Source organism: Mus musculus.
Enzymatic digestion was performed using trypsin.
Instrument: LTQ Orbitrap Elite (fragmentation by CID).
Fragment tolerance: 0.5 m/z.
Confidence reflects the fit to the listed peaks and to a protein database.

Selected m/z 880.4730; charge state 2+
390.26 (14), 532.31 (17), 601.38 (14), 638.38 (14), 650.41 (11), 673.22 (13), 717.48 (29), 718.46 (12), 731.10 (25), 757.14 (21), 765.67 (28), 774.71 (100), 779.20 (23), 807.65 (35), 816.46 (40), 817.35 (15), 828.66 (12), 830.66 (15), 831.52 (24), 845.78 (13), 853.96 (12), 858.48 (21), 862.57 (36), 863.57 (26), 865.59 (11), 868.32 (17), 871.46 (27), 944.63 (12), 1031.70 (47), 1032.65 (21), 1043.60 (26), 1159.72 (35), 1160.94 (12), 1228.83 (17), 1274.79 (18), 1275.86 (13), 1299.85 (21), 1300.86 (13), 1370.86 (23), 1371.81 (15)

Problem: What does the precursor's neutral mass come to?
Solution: Taking the proton mass 1.00728 off the m/z and then multiplying by 2 gives 1758.931 Da.

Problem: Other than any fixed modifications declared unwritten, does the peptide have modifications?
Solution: The answer is yes: carbamidomethylation on K11.

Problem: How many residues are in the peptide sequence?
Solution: 16 amino acid residues.

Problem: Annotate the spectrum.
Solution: 390.26 -> y3 | 532.31 -> y5 | 717.48 -> y6 | 830.66 -> y7 | 944.63 -> y8 | 1031.70 -> y9 | 1159.72 -> y10 | 1274.79 -> y11 | 731.10 -> y13++ | 774.71 -> y14++ | 601.38 -> b6 | 816.46 -> b8 | 1043.60 -> b10 | 1228.83 -> b11 | 1299.85 -> b12 | 650.41 -> b12++ | 1370.86 -> b13 | 779.20 -> b14++ | 807.65 -> b15++ | 765.67 -> y14-H2O++ | 871.46 -> parent-H2O++ | 718.46 -> y6 isotope | 817.35 -> b8 isotope | 1032.65 -> y9 isotope | 1275.86 -> y11 isotope | 1300.86 -> b12 isotope | 1371.81 -> b13 isotope

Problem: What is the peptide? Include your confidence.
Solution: VLSGEDKSNIK(cam)AAWGK, probability 90%

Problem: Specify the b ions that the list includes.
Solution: b6, b8, b10, b11, b12, b13, b14 and b15.